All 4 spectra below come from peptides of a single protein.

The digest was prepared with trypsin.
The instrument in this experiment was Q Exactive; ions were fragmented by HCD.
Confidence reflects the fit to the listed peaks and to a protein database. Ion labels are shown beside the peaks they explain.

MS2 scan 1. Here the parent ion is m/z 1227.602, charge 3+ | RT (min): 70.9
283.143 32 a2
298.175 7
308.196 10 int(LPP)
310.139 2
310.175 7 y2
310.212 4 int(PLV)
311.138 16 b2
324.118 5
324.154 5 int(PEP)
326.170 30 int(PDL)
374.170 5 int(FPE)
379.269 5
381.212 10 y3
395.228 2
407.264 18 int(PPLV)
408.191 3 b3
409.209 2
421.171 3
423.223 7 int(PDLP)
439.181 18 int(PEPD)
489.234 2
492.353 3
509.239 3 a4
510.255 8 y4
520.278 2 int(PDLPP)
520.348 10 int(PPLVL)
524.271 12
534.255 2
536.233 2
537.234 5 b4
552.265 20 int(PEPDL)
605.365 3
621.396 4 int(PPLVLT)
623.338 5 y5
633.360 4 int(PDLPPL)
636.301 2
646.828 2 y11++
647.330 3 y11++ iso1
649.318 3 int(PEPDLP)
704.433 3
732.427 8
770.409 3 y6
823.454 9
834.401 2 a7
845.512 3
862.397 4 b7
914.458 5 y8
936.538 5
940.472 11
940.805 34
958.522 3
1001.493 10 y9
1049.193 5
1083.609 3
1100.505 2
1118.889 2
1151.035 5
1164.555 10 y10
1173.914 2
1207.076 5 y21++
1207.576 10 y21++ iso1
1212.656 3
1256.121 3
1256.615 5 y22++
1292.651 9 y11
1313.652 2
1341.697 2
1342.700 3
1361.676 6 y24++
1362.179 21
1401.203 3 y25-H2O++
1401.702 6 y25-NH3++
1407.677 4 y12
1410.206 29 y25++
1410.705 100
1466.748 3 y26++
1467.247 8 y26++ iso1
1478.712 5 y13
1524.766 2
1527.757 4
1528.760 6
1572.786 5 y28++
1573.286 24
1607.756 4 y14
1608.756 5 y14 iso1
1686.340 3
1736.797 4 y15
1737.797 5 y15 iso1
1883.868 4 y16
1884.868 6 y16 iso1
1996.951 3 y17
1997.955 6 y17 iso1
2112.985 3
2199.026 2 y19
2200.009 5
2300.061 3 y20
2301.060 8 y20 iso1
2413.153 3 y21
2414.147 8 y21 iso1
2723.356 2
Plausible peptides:
1. YFPEPDLPPLVLTSDLFEEADKYSGSFLEAYK | almost certain, 99%

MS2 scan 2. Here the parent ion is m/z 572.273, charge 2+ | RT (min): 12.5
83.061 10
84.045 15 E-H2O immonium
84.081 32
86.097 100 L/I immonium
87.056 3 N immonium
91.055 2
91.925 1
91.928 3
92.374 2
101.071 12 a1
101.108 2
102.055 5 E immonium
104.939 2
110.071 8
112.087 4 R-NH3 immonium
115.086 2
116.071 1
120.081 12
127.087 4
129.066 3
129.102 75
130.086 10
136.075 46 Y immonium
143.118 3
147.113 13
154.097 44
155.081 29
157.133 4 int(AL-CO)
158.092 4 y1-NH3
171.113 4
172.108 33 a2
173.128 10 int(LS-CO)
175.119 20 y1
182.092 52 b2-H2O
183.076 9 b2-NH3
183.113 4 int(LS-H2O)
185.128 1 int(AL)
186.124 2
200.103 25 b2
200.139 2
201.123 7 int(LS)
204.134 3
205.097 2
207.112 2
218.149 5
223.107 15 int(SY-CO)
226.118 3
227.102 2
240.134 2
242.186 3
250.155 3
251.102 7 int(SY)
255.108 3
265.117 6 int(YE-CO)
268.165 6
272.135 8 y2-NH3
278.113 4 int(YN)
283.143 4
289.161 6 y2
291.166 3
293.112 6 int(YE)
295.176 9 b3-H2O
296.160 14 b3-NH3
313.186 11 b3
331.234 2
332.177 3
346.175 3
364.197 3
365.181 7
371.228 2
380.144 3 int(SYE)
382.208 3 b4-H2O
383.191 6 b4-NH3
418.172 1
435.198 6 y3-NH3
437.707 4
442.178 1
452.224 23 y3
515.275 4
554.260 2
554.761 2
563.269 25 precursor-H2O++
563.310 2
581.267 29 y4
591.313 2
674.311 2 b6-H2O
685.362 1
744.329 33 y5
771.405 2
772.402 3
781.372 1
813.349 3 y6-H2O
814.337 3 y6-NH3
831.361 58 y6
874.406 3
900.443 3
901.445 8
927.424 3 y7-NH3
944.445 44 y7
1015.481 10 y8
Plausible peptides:
1. QALSYEYNR | almost certain, 99%

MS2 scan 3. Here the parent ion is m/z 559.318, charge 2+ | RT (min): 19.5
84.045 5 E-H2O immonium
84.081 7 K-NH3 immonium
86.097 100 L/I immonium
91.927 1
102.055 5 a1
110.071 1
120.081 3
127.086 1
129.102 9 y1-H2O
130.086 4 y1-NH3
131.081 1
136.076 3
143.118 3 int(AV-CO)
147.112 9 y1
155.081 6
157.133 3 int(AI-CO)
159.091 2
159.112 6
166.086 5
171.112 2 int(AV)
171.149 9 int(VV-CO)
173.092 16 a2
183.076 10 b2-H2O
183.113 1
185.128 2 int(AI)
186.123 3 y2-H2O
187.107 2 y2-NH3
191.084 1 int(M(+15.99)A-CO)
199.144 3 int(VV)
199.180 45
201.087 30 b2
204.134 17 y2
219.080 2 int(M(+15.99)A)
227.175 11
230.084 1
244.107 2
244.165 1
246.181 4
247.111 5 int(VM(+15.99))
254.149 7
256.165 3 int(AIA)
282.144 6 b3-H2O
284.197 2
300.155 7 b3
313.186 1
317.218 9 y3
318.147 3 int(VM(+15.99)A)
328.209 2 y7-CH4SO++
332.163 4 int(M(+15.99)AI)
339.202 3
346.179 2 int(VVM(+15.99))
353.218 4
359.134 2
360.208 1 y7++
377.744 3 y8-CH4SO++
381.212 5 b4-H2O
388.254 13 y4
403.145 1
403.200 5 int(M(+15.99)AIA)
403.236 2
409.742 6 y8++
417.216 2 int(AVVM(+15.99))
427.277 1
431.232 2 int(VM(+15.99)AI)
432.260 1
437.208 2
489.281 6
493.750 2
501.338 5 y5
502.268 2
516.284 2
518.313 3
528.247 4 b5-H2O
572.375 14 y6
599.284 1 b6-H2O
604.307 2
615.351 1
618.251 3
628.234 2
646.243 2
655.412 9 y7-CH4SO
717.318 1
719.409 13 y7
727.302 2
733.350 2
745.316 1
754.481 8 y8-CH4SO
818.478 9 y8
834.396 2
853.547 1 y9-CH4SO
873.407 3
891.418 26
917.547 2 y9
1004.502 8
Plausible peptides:
1. EAVVM(+15.99)AIALGK | almost certain, 99%

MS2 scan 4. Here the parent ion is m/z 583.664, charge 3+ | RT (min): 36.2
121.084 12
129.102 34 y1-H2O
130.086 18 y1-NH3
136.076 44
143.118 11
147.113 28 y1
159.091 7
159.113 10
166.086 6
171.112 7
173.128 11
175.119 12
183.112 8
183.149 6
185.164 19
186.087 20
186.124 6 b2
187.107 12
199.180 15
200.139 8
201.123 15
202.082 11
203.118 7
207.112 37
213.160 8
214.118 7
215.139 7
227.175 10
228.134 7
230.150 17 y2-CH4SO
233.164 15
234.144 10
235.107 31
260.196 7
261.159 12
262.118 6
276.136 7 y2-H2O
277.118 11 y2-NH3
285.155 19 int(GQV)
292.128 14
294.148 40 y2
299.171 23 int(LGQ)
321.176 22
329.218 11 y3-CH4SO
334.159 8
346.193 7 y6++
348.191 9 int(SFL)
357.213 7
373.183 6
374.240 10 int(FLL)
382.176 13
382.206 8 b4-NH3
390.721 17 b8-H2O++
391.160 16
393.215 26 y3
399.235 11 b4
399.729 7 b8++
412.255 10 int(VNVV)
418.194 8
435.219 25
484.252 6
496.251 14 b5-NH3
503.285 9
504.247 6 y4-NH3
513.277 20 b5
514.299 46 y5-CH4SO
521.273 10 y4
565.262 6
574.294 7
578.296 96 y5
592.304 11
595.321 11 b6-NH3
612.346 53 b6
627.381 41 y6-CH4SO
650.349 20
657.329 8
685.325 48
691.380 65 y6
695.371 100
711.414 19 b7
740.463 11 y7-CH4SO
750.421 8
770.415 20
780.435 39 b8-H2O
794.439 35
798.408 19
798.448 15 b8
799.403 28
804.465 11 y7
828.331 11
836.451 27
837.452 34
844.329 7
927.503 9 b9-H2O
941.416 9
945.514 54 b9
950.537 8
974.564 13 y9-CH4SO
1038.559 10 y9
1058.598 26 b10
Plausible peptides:
1. KGNVNVVSFLLGQVM(+15.99)K | almost certain, 99%

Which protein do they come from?
Aspartyl/glutamyl-tRNA(Asn/Gln) amidotransferase subunit B (gatB, B5Y6U9, Coprothermobacter proteolyticus).

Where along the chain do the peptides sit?
EAVVMAIALGK (54-64), QALSYEYNR (225-233), YFPEPDLPPLVLTSDLFEEADKYSGSFLEAYK (272-303), KGNVNVVSFLLGQVMK (435-450).

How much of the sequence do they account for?
68 of 474 residues covered (14%).